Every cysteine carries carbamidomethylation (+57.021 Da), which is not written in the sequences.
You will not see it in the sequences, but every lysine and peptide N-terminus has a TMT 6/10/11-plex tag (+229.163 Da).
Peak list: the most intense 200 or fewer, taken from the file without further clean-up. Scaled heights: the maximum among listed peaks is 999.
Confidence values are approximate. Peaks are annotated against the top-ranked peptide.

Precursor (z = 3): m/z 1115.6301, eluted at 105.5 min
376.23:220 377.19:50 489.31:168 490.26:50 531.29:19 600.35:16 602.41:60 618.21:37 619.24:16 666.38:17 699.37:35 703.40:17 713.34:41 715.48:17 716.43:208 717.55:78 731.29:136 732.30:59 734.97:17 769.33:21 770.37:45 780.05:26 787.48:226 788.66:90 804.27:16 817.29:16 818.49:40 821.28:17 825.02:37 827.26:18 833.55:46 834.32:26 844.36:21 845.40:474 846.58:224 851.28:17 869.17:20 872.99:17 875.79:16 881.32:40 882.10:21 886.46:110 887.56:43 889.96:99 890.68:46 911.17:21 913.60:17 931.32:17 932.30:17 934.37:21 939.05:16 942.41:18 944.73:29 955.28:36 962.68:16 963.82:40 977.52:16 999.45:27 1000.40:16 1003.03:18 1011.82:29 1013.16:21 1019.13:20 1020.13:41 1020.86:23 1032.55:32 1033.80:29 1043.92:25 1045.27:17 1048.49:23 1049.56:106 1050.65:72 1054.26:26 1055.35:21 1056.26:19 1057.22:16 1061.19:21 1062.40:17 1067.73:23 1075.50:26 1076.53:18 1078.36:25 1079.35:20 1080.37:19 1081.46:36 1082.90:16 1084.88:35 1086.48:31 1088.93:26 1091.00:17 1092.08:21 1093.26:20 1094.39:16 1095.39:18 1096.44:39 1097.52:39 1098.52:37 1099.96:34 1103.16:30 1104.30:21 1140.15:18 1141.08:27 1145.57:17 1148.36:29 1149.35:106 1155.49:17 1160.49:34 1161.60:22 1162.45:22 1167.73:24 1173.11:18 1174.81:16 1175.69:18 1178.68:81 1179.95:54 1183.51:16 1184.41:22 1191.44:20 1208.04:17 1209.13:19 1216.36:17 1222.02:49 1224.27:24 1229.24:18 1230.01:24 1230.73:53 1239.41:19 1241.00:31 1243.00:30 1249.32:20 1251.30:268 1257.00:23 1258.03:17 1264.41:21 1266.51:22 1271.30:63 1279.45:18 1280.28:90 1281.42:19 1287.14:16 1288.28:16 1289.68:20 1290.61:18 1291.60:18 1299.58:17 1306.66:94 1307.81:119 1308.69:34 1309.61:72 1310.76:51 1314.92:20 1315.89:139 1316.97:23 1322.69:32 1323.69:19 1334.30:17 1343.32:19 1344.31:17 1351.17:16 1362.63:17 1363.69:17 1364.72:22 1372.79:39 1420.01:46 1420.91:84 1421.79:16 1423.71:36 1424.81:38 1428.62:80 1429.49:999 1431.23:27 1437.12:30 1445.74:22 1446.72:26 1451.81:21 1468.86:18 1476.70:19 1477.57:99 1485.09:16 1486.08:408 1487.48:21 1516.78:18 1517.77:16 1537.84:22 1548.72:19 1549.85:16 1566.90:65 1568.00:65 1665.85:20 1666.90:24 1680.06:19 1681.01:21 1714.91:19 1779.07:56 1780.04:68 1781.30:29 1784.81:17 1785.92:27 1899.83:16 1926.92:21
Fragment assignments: 376.23 y1 | 377.19 y1 iso1 | 489.31 y2 | 490.26 y2 iso1 | 602.41 y3 | 618.21 b4 | 619.24 b4 iso1 | 699.37 y4-NH3 | 713.34 b5-H2O | 716.43 y4 | 717.55 y4 iso1 | 731.29 b5 | 732.30 b5 iso1 | 770.37 y5-NH3 | 787.48 y5 | 788.66 y5 iso1 | 845.40 b6 | 846.58 b6 iso1 | 886.46 y6 | 887.56 y6 iso1 | 889.96 b15^2 | 999.45 b8 | 1000.40 b8 iso1 | 1032.55 y7-NH3 | 1049.56 y7 | 1050.65 y7 iso1 | 1178.68 y8 | 1230.01 b20^2 | 1289.68 y9-NH3 | 1290.61 y9-NH3 iso1 | 1306.66 y9 | 1307.81 y21^2 | 1309.61 b11 | 1310.76 b11 iso1 | 1423.71 b12 | 1424.81 b12 iso1 | 1537.84 b13 | 1566.90 y11 | 1568.00 y11 iso1
Suggested sequence: ISTSLNPGNPVNNQIFLQEYVANLLK (confidence 0.99)
Calculated mass: 3343.8546 Da; Precursor mass error: +4.2 ppm; Explained intensity: 37%; Protein: Exportin-1 (XPO1, O14980); Observed mass: 3343.868 Da; Order not shown by the fragments: I1-S4, P7-G8, N9-V11, Q14-I15, F16-L17

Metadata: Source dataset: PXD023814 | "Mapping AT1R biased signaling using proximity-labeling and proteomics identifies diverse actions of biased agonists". The sample was prepared from Homo sapiens. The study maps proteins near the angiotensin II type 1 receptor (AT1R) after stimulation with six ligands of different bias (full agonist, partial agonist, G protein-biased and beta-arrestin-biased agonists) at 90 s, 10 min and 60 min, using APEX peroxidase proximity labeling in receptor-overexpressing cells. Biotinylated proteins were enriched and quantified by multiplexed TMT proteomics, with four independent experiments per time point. Conditions of this sample: material: cells (streptavidin-enriched proximity-labeled proteins); genotype: doxycycline-inducible AT1R-APEX overexpression; extract: biotin-streptavidin enrichment; method: TMT multiplexed labeling, Orbitrap. The peptides result from digestion with trypsin. Which fragmentation method? CID. Fragment masses are of low resolution, good to about 0.5 m/z.